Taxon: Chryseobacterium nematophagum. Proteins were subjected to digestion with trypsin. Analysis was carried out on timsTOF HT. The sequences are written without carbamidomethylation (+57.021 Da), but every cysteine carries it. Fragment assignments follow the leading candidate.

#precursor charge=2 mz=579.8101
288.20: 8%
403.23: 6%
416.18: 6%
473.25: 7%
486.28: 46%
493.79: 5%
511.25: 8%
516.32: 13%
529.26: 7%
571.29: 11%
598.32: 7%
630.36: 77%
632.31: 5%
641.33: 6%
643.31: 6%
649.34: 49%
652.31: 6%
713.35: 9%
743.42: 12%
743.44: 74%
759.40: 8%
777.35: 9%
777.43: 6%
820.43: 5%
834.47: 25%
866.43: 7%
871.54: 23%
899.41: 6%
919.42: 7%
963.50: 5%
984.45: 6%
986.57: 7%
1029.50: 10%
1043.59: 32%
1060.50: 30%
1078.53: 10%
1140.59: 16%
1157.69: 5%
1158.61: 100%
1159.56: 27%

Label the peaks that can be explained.
403.23 [y3 +EVR], 516.32 [y4 +L], 630.36 [y5 +N], 743.44 [y6 +I], 871.54 [y7 +K], 986.57 [y8 +D], 493.79 [y8++], 1043.59 [y9 +G], 416.18 [b4], 529.26 [b5 +I], 643.31 [b6 +N], 511.25 [b5-H2O], 1158.61 [prec]

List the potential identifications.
{"DGDKINLEVR": "confident, 99%"}

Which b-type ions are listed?
b4, b5 and b6.

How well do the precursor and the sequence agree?
Since the calculated m/z is 579.8093, the error works out to +1.4 ppm.